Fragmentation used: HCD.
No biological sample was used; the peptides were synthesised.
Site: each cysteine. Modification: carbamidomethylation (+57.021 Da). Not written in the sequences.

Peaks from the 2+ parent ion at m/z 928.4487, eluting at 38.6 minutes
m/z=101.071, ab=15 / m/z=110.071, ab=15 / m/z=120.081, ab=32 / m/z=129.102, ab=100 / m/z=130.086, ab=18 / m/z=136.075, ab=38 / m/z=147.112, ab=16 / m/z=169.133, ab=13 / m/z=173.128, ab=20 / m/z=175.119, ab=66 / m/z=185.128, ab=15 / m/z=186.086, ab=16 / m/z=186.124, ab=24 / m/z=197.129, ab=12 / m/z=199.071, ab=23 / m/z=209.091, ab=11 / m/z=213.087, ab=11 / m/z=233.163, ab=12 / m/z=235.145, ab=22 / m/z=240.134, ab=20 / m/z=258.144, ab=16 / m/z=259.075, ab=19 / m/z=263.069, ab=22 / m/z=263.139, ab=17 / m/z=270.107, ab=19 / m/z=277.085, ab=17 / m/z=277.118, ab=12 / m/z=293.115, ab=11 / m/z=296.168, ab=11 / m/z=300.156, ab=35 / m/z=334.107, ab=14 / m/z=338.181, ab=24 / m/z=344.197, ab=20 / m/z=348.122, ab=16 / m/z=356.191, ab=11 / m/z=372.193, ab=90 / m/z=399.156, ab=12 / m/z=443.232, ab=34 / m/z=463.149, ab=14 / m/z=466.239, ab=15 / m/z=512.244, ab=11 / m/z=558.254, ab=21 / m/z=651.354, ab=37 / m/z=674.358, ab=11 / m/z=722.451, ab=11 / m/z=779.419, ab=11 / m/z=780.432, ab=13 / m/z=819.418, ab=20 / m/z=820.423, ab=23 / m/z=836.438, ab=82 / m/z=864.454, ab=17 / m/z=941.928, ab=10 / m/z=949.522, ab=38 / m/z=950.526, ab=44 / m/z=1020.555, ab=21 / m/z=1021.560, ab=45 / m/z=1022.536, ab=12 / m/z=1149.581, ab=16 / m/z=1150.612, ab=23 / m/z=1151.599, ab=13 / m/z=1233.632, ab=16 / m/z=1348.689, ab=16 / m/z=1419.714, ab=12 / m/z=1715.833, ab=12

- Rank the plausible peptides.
  EFLADMEALGQGKQYR
How sure: 90%
Lower-ranked matches: none found

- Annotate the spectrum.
  372.193 (b3-H2O); 836.438 (y7); 175.119 (y1); 950.526 (y8 isotope); 136.075 (imm Y); 949.522 (y8); 651.354 (y5); 300.156 (LAD internal); 443.232 (b4-H2O); 120.081 (imm F); 338.181 (y2); 1020.555 (y9); 558.254 (b5-H2O); 819.418 (y7-NH3); 1149.581 (y10); 101.071 (imm Q); 466.239 (y3); 277.118 (b2); 356.191 (LGQG internal); 779.419 (y6)

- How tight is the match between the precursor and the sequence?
  By calculation the m/z is 928.4540, which means an error of -5.7 ppm.

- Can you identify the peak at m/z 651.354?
  The ion y5 accounts for m/z 651.354: the last 5 residues (GKQYR), charge 1+.

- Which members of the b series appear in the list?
  b2.